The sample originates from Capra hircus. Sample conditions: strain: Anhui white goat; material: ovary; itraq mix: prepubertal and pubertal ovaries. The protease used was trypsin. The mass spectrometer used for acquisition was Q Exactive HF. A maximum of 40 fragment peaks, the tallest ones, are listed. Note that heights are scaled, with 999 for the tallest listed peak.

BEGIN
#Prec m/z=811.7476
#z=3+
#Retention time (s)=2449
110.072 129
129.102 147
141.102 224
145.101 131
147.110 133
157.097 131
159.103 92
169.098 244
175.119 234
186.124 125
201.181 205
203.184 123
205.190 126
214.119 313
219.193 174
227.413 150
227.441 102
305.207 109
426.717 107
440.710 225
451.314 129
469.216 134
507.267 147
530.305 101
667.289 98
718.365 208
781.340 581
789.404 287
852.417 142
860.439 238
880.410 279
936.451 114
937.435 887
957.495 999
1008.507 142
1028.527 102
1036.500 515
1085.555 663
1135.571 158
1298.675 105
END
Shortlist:
- [iTRAQ8plex]-SN[Deamidated]C[Carbamidomethyl]NVGVVNVGAPAAGMNAAVR | 95%
Modified residues: an iTRAQ 8-plex tag on the N-terminus, deamidation on N2 and carbamidomethylation on C3 | Elemental formula: C93[13C]7H169N32[15N]O33S2 | Theoretical neutral mass: 2432.2207 Da | Precursor mass error: +0.1 ppm | Share of listed intensity explained: 75% | Backbone bonds with an ion: 14 of 21 | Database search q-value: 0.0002 | Neutral mass: 2432.221 Da
Peak labels: 175.119 y1, 530.305 y5, 718.365 y7, 789.404 y8, 860.439 y9, 957.495 y10, 1028.527 y11, 1085.555 y12, 1298.675 y14, 507.267 b2, 781.340 b4, 880.410 b5, 937.435 b6, 1036.500 b7, 1135.571 b8, 852.417 a5, 1008.507 a7, 129.102 int. VG-28, 141.102 int. AP-28, 157.097 int. VG, 169.098 int. AP, 186.124 int. NV-28, 214.119 int. NV